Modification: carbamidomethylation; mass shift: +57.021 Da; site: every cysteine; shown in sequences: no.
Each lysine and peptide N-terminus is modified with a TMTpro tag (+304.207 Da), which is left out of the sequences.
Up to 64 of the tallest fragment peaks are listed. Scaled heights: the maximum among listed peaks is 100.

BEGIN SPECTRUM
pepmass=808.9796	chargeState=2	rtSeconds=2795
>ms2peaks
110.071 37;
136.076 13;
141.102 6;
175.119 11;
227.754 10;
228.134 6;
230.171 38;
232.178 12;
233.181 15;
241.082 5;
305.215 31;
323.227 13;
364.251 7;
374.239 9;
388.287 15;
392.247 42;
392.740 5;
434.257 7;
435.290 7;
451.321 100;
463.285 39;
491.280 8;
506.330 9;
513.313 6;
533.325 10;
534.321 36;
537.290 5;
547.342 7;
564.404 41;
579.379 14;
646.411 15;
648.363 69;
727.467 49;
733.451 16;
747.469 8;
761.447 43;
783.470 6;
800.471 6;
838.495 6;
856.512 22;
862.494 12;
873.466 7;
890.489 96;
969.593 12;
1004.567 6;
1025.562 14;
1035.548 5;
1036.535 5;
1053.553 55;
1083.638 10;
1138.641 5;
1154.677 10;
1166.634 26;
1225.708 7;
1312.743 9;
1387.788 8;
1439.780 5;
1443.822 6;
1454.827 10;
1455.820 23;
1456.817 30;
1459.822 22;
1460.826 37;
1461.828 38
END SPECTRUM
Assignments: 451.321 y1 +K | 564.404 y2 +L | 727.467 y3 +Y | 856.512 y4 +E | 969.593 y5 +L | 1083.638 y6 +N | 1154.677 y7 +A | 1225.708 y8 +A | 392.247 b1 +S | 463.285 b2 +A | 534.321 b3 +A | 648.363 b4 +N | 761.447 b5 +L | 890.489 b6 +E | 1053.553 b7 +Y | 1166.634 b8 +L | 838.495 y4-H2O | 873.466 b6-NH3 | 1035.548 b7-H2O | 1036.535 b7-NH3 | 364.251 a1 | 435.290 a2 | 506.330 a3 | 733.451 a5 | 862.494 a6 | 1025.562 a7 | 1138.641 a8 | 800.471 parent-NH3++ | 228.134 NL internal | 136.076 imm. Y | 305.215 cleaved tag
What it could be:
- SAANLEYLK | firm
Modified residues: only the fixed ones
Formula: C61[13C]14H123N13[15N]4O21
Mass error: +1.0 ppm

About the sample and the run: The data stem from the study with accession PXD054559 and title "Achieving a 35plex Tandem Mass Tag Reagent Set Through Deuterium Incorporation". The biological source of the sample is Homo sapiens. Sample details: material: cells. Digestion was done with trypsin. Peptide fragmentation: HCD.